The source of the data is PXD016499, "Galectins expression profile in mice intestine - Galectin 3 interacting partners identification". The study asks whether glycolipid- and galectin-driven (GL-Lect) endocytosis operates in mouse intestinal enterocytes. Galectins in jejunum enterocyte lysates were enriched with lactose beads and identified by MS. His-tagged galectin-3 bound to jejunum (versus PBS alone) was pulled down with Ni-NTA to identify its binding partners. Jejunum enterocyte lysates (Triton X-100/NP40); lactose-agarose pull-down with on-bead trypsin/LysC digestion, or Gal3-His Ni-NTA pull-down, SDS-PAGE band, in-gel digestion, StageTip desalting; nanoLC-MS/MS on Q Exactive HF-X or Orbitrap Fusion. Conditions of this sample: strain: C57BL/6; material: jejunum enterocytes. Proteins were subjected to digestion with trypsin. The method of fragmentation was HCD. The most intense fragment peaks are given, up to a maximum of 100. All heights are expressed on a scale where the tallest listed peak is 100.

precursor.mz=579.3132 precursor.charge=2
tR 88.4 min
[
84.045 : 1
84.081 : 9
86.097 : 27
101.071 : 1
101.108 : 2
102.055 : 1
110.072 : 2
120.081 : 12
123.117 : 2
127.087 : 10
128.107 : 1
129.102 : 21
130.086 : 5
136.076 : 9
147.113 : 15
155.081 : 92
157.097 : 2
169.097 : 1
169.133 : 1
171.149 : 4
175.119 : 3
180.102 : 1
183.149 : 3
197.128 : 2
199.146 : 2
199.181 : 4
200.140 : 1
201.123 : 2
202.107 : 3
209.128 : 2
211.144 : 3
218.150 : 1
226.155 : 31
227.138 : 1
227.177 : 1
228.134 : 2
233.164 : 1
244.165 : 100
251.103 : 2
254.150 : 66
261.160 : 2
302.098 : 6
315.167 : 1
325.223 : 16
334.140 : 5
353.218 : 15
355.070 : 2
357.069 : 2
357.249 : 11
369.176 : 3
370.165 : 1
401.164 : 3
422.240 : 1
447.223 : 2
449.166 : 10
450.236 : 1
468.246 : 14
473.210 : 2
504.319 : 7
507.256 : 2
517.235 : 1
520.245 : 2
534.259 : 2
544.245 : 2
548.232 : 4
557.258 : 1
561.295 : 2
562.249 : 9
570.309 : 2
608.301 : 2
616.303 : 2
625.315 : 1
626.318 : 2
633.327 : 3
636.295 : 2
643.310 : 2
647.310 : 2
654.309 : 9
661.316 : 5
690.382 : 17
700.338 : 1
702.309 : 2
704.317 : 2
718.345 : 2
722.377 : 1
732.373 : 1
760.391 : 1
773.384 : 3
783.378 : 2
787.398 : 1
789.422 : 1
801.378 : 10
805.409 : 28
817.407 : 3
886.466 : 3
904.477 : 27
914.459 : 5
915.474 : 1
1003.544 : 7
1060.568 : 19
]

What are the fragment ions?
{"y1": 147.113, "y2": 244.165, "y3": 357.249, "y4": 504.319, "y6": 690.382, "y7": 805.409, "y8": 904.477, "y9": 1003.544, "y10": 1060.568, "b2": 155.081, "b3": 254.150, "b4": 353.218, "b5": 468.246, "b7": 654.309, "b8": 801.378, "b9": 914.459, "y1-H2O": 129.102, "y1-NH3": 130.086, "y2-NH3": 227.138, "y7-H2O": 787.398, "y8-H2O": 886.466, "b5-H2O": 450.236, "b6-H2O": 507.256, "b7-H2O": 636.295, "a2": 127.087, "a3": 226.155, "a4": 325.223, "a7": 626.318, "a8": 773.384, "p-H2O^2+": 570.309, "internal GV": 157.097, "internal VV-CO": 171.149, "internal LP-CO": 183.149, "internal VV": 199.146, "internal LP": 211.144, "internal FL-CO": 233.164, "internal FL": 261.160, "internal DGE": 302.098, "internal GEF": 334.140, "internal VDGE": 401.164, "internal GEFL": 447.223, "internal DGEF": 449.166, "immonium E-H2O": 84.045, "immonium K-NH3": 84.081, "immonium L/I": 86.097, "immonium K": 101.108, "immonium E": 102.055, "immonium F": 120.081}

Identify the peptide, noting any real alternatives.
PGVVDGEFLPK
Confidence: almost certain, 99%

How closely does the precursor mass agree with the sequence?
Since the calculated m/z is 579.3137, the error works out to -0.8 ppm.

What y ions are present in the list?
y1, y2, y3, y4, y6, y7, y8, y9 and y10.

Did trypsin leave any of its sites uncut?
No missed cleavages.

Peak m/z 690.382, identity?
m/z 690.382 is identified as y6, representing the last 6 residues (GEFLPK), charge 1+.